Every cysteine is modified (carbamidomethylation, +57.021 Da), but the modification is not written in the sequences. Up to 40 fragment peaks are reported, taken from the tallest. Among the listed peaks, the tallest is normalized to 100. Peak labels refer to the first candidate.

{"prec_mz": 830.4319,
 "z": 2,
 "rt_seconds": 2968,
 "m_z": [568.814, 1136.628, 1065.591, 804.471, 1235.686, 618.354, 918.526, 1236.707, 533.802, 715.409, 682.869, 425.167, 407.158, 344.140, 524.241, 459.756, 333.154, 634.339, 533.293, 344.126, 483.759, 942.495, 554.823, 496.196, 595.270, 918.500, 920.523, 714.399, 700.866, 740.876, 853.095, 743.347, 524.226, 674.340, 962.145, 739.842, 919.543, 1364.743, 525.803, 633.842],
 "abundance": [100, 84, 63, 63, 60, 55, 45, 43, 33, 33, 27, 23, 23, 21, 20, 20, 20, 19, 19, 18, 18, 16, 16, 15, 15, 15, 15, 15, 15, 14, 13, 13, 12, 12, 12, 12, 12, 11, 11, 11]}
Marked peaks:
* 425.167 = y3
* 524.241 = y4
* 595.270 = y5
* 804.471 = b9
* 918.526 = b10
* 459.756 = b10^2
* 1065.591 = b11
* 533.293 = b11^2
* 1136.628 = b12
* 568.814 = b12^2
* 1235.686 = b13
* 618.354 = b13^2
* 1364.743 = b14
* 682.869 = b14^2
* 407.158 = y3-H2O
* 333.154 = NFA internal
Candidate peptides:
1. AVVAHGGLVNFAVENY 0.90
Matched intensity: 61%
From protein: Methanogen homoaconitase small subunit (NEF87_003008, A0ABY6HT81)
Neutral mass: 1658.849 Da
Residues the ladder does not order: A1-V9, N15-Y16

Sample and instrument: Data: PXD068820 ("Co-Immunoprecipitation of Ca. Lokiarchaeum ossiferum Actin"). Organism(s): Candidatus Lokiarchaeum ossiferum. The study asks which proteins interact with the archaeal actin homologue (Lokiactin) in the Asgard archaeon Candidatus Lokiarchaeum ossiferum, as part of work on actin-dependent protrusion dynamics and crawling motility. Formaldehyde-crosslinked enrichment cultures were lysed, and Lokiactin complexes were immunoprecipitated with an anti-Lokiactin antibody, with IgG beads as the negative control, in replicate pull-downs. Conditions of this sample: material: formaldehyde-crosslinked cell lysate; treatment: IgG beads (control); extract: immunoprecipitation, on-bead digest. Protease used: trypsin. Spectrometer: timsTOF HT.